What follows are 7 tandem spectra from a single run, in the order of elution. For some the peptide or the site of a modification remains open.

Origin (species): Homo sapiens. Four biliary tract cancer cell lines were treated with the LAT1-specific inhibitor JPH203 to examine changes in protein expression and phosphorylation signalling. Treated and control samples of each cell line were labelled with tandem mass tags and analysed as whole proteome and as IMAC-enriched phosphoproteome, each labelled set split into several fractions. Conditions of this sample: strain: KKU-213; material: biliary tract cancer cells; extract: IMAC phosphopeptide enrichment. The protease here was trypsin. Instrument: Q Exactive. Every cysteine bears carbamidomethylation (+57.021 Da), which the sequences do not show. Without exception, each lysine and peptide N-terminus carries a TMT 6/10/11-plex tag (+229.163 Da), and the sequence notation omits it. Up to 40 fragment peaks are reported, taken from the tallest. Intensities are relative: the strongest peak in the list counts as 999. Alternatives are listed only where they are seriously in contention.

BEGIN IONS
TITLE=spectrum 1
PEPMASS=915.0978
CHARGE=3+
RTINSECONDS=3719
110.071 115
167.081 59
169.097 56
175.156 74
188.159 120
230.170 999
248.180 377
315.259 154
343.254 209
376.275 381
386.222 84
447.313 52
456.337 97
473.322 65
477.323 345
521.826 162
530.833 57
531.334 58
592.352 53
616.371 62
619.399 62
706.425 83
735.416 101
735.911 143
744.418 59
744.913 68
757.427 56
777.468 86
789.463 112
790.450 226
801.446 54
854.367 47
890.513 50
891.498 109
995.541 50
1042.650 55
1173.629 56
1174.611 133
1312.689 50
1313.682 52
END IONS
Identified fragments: 376.28 [y_1 +K]; 619.40 [y_4 +GSV]; 706.43 [y_5 +S]; 777.47 [y_6 +A]; 995.54 [y_8 +SM]; 854.37 [b_5]; 386.22 [b_2-H3PO4]; 230.17 [tag ion]
Likeliest peptide: SS(ph)PCLSTASQM(ox)SSVSMASGSVK
How sure: likely
Also possible: S(ph)SPCLSTASQM(ox)SSVSMASGSVK - long shot
The doubt is over which residue is modified.
From protein: Calmodulin-regulated spectrin-associated protein 1 (CAMSAP1, Q5T5Y3)

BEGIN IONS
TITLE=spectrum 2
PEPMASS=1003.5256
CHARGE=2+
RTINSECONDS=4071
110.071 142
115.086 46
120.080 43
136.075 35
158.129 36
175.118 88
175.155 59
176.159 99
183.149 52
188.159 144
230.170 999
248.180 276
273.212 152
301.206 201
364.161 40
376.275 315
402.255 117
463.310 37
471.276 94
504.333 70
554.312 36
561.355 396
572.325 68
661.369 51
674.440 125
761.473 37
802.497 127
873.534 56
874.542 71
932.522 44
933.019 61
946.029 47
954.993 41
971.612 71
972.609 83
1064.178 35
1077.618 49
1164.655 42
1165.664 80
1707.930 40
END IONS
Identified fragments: 376.28 [y_1 +K]; 504.33 [y_2 +Q]; 561.36 [y_3 +G]; 674.44 [y_4 +I]; 802.50 [y_6 +GA]; 873.53 [y_7 +A]; 1077.62 [y_9 +GF]; 1164.66 [y_10 +S]; 301.21 [b_1 +A]; 402.26 [b_2 +T]; 661.37 [b_5 +STA]; 471.28 [b_3-H2O]; 572.33 [b_4-H2O]; 273.21 [a_1]; 120.08 [imm F]; 230.17 [tag ion]
Likeliest peptide: ATSTAT(ph)SGFAGAIGQK
How sure: likely
Also possible: ATS(ph)TATSGFAGAIGQK - long shot; ATST(ph)ATSGFAGAIGQK - long shot
The doubt is over which residue is modified.
From protein: Peroxisomal multifunctional enzyme type 2 (HSD17B4, P51659)

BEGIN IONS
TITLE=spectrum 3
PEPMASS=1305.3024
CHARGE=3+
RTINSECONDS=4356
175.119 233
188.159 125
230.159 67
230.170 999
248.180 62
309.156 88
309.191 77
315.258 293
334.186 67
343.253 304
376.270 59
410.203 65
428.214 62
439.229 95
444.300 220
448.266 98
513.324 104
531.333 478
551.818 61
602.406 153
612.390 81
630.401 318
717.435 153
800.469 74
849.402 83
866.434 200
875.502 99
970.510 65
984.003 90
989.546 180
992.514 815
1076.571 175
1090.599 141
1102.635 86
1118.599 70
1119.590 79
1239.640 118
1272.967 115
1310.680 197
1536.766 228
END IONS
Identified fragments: 175.12 [y_1 +R]; 439.23 [y_3 +YT]; 866.43 [y_7]; 1076.57 [y_9 +PI]; 1239.64 [y_10 +Y]; 1310.68 [y_11 +A]; 1536.77 [y_13 +PE]; 992.51 [y_17 2+]; 343.25 [b_1 +I]; 444.30 [b_2 +T]; 531.33 [b_3 +S]; 630.40 [b_4 +V]; 717.44 [b_5 +S]; 875.50 [b_7 +TG]; 989.55 [b_8 +N]; 1102.64 [b_9 +L]; 849.40 [y_7-NH3]; 984.00 [y_17-NH3 2+]; 513.32 [b_3-H2O]; 612.39 [b_4-H2O]; 800.47 [b_6-H2O]; 315.26 [a_1]; 602.41 [a_4]; 428.21 [internal PTQT]; 448.27 [internal PPPR]; 230.17 [tag ion]
Likeliest peptide: ITSVSTGNLCTEEQT(ph)PPPRPEAYPIPTQTYTR
How sure: very likely
Also possible: ITSVSTGNLCT(ph)EEQTPPPRPEAYPIPTQTYTR - long shot
The doubt is over which residue is modified.
PTMs: phosphorylation on T15; Calculated monoisotopic mass: 3912.8808 Da; From protein: Afadin (AFDN, P55196)

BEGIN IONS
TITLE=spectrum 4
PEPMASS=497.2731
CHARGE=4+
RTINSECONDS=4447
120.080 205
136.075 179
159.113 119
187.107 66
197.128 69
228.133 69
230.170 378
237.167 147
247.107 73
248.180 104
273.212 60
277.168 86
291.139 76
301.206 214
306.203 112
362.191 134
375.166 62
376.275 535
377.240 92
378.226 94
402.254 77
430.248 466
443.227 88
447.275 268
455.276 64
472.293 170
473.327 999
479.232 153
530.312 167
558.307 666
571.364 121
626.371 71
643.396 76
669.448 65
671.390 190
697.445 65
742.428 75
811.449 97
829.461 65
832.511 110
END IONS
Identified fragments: 376.28 [y_1 +K]; 473.33 [y_2 +P]; 237.17 [y_2 2+]; 301.21 [b_1 +A]; 430.25 [b_2 +E]; 558.31 [b_3 +Q]; 671.39 [b_4 +L]; 742.43 [b_5 +A]; 829.46 [b_6 +S]; 669.45 [y_4-H3PO4]; 832.51 [y_5-H3PO4]; 811.45 [b_6-H2O]; 273.21 [a_1]; 402.25 [a_2]; 530.31 [a_3]; 643.40 [a_4]; 159.11 [internal SV-CO]; 187.11 [internal SV]; 228.13 [internal VQ]; 136.08 [imm Y]; 230.17 [tag ion]
Likeliest peptide: AEQLASVQYT(ph)LPK
How sure: very likely
PTMs: phosphorylation on T10; Calculated monoisotopic mass: 1985.0640 Da; From protein: Tight junction protein 1 (TJP1, Q07157)

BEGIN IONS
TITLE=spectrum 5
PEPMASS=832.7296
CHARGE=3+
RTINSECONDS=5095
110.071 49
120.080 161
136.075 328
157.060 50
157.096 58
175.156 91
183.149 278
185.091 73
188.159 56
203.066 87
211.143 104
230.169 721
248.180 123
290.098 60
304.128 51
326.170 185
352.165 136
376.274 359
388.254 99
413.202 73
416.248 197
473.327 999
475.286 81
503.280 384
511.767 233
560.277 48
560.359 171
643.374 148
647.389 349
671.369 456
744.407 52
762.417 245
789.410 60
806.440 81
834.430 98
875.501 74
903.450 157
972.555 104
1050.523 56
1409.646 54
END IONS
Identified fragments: 376.27 [y_1 +K]; 473.33 [y_2 +P]; 560.36 [y_3 +S]; 647.39 [y_4 +S]; 762.42 [y_5 +D]; 875.50 [y_6 +L]; 972.56 [y_7 +P]; 416.25 [b_1 +W]; 503.28 [b_2 +S]; 671.37 [b_4 +PA]; 834.43 [b_5 +Y]; 744.41 [y_5-H2O]; 903.45 [b_6-H3PO4]; 1050.52 [b_7-H3PO4]; 388.25 [a_1]; 475.29 [a_2]; 643.37 [a_4]; 806.44 [a_5]; 157.10 [internal SP-CO]; 183.15 [internal PL-CO]; 185.09 [internal SP]; 203.07 [internal SD]; 211.14 [internal PL]; 290.10 [internal SSD]; 326.17 [internal PLD]; 413.20 [internal DSPL]; 120.08 [imm F]; 136.08 [imm Y]; 230.17 [tag ion]
Likeliest peptide: WSPAYS(ph)FSSDSPLDSSPK
How sure: toss-up
Also possible: WSPAYSFSSDS(ph)PLDSSPK - long shot; WSPAYSFSS(ph)DSPLDSSPK - long shot; WSPAYSFS(ph)SDSPLDSSPK - long shot
The doubt is over which residue is modified.
From protein: Diacylglycerol lipase-beta (DAGLB, Q8NCG7)

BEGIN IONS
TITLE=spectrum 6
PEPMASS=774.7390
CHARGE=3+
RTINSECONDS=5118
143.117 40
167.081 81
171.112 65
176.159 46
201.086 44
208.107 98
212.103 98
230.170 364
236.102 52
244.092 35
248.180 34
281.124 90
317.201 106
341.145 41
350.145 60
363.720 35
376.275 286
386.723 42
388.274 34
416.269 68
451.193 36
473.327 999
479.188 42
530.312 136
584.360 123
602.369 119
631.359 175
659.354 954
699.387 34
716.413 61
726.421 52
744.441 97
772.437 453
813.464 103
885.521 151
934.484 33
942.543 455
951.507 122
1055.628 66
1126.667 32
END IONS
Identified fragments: 376.28 [y_1 +K]; 473.33 [y_2 +P]; 602.37 [y_3 +E]; 716.41 [y_4 +N]; 813.46 [y_5 +P]; 317.20 [b_1 +S]; 416.27 [b_2 +V]; 530.31 [b_3 +N]; 659.35 [b_4 +E]; 772.44 [b_5 +I]; 885.52 [b_6 +L]; 942.54 [b_7 +G]; 1055.63 [b_8 +L]; 1126.67 [b_9 +A]; 584.36 [y_3-H2O]; 699.39 [y_4-NH3]; 388.27 [a_2]; 631.36 [a_4]; 744.44 [a_5]; 143.12 [internal LG-CO]; 171.11 [internal LG]; 201.09 [internal AE]; 212.10 [internal PN]; 244.09 [internal NE]; 341.15 [internal PNE]; 230.17 [tag ion]
Likeliest peptide: SVNEILGLAESS(ph)PNEPK
How sure: likely
Also possible: SVNEILGLAES(ph)SPNEPK - long shot
The doubt is over which residue is modified.
From protein: Caspase activity and apoptosis inhibitor 1 (CAAP1, Q9H8G2)

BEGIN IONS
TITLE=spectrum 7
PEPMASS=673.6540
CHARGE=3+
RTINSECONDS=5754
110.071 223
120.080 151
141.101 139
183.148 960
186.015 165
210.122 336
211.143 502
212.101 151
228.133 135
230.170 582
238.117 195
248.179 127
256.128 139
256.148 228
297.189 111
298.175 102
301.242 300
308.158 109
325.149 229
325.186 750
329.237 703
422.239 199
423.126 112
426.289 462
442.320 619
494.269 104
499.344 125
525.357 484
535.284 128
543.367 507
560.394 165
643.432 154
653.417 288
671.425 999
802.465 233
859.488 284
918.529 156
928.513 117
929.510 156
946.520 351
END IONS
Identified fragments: 329.24 [b_1 +V]; 442.32 [b_2 +L]; 543.37 [b_3 +T]; 671.43 [b_4 +Q]; 802.47 [b_5 +M]; 859.49 [b_6 +G]; 946.52 [b_7 +S]; 525.36 [b_3-H2O]; 653.42 [b_4-H2O]; 928.51 [b_7-H2O]; 301.24 [a_1]; 643.43 [a_4]; 918.53 [a_7]; 183.15 [internal PL-CO]; 211.14 [internal PL]; 212.10 [internal NP]; 228.13 [internal LN]; 298.18 [internal SPL]; 325.19 [internal PLN]; 422.24 [internal PLNP]; 230.17 [tag ion]
Likeliest peptide: VLTQMGSPLNPIS(ph)S(ph)VS
How sure: toss-up
Also possible: VLTQMGSPLNPIS(ph)SVS(ph) - long shot; VLTQMGSPLNPISS(ph)VS(ph) - long shot
The doubt is over which residue is modified.
From protein: Mothers against decapentaplegic homolog 5 (SMAD5, Q99717)